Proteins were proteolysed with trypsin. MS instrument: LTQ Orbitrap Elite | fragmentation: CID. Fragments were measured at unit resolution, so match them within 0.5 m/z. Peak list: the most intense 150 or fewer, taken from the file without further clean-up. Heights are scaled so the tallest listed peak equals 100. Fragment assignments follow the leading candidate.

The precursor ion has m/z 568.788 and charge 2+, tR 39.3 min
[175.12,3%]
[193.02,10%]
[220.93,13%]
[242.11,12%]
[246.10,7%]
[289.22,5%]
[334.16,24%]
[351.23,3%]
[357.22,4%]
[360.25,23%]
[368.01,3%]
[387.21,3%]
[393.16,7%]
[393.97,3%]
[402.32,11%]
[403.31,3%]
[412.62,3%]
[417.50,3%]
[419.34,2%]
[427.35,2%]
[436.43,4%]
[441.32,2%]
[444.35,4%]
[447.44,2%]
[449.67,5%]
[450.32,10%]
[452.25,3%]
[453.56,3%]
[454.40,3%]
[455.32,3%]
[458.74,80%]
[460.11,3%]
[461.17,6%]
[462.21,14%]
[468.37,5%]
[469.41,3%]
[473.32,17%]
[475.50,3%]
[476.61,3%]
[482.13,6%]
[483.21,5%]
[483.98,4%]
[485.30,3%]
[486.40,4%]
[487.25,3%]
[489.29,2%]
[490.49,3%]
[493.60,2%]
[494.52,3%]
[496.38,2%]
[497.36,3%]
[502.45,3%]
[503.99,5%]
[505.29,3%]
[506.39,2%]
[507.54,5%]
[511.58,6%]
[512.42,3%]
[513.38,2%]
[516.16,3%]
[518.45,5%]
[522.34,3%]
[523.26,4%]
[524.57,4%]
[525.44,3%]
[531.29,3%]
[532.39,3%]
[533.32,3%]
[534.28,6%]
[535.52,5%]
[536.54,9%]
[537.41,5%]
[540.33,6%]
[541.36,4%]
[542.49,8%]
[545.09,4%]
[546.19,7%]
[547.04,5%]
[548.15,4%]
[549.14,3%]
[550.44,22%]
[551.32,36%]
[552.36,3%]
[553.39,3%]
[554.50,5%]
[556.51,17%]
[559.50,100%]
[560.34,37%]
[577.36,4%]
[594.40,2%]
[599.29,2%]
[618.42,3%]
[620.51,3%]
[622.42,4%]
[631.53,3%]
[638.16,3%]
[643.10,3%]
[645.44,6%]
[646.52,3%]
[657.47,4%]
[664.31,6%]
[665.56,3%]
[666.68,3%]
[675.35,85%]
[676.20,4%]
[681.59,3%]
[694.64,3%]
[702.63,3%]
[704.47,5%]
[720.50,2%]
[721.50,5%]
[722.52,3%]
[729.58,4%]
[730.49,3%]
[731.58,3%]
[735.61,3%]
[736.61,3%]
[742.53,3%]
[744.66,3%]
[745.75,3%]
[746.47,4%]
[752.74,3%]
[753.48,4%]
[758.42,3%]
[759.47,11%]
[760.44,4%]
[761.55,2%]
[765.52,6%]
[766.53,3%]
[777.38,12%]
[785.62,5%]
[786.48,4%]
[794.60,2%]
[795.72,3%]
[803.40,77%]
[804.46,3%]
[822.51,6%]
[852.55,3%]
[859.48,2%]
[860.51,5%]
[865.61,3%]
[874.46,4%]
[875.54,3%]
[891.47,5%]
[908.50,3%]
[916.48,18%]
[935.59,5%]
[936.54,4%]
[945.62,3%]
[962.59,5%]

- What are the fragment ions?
  y1 at 175.12, a2 at 193.02, y2 at 246.10, b3 at 334.16, y3 at 360.25, y7(2+) at 402.32, y8(2+) at 458.74, b4 at 462.21, y4 at 473.32, precursor-18(2+) at 559.50, y5 at 560.34, b5 at 577.36, b6 at 664.31, y6 at 675.35, y6+i at 676.20, b7-18 at 759.47, b7 at 777.38, y7 at 803.40, y7+i at 804.46, b8 at 891.47, y8 at 916.48

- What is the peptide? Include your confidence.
  GYLQDSLNAR - secure

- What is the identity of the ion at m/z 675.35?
  m/z 675.35 is labelled y6, which refers to the last 6 residues (DSLNAR), charge 1+.